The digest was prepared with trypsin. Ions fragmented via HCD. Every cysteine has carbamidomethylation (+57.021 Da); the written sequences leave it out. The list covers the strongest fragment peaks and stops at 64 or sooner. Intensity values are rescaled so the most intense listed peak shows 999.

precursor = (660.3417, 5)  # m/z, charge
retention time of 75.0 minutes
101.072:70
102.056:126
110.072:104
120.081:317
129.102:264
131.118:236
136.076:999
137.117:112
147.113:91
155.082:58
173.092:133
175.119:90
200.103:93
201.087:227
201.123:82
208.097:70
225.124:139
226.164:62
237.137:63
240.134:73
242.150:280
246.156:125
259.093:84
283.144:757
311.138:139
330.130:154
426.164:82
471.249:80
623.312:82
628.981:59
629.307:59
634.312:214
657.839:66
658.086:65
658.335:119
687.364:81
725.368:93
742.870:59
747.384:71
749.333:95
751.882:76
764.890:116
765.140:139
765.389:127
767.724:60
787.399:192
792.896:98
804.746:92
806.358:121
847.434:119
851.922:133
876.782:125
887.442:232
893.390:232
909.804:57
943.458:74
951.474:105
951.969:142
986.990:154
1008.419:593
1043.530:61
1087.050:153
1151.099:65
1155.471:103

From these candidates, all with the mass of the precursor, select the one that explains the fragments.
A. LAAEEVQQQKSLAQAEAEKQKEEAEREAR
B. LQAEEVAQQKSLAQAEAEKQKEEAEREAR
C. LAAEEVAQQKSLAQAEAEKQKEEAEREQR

Best fit: B
b and y ions matched: 15 for A, 18 for B and 1 for C.

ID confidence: 99%
Interpreted peaks: 242.150 b2; 887.442 y15++; 787.399 y13++; 986.990 y17++; 330.130 internal AEE; 1087.050 y19++; 951.969 y16++ iso1; 225.124 b2-NH3; 851.922 y14++; 102.056 immonium E; 246.156 y2; 876.782 y23+++; 658.335 y17+++; 951.474 y16++; 175.119 y1; 623.312 y10++; 687.364 y11++; 751.882 y12++; 101.072 immonium Q; 1151.099 y20++; 1043.530 y18++; 767.724 y20+++; 742.870 y12-H2O++; 909.804 y24+++